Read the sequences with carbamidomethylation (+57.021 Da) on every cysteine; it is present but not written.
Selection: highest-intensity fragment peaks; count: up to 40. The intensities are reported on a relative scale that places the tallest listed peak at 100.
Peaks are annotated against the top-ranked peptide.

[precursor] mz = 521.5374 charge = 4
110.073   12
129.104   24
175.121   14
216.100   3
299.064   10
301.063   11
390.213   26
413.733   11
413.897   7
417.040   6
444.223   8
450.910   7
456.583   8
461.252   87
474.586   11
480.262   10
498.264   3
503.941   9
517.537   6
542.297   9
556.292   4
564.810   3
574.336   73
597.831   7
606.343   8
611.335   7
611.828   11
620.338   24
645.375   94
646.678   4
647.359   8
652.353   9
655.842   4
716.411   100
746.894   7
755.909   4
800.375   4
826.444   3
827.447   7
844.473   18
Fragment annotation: 110.073 -> immonium H | 175.121 -> y1 | 216.100 -> int. SQ | 390.213 -> y3 | 413.733 -> y8-H2O++ | 413.897 -> b11+++ | 444.223 -> y4-NH3 | 456.583 -> b12+++ | 461.252 -> y4 | 480.262 -> b13+++ | 503.941 -> b14+++ | 574.336 -> y5 | 611.335 -> b11-H2O++ | 611.828 -> b11-NH3++ | 620.338 -> b11++ | 645.375 -> y6 | 652.353 -> y18+++ | 716.411 -> y7 | 746.894 -> b14-NH3++ | 826.444 -> y15-H2O++ | 827.447 -> y8-NH3 | 844.473 -> y8
Suggested sequence: KGDIVRKSMSHQAAIASQR, probability 0.90
PTMs: none
Molecular formula: C86H151N31O27S
Calculated monoisotopic mass: 2082.1116 Da
Intensity explained: 81%
Bond coverage: 8 of 18
Protein match: Vacuolar protein sorting-associated protein 26B (VPS26B, Q4G0F5)
Position in protein: 295-313
Organism: Homo sapiens
Residues the ladder does not order: G2-H11, S17-Q18

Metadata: Taxonomy: Homo sapiens. Peptides were produced with trypsin as the protease. Fragmentation: HCD.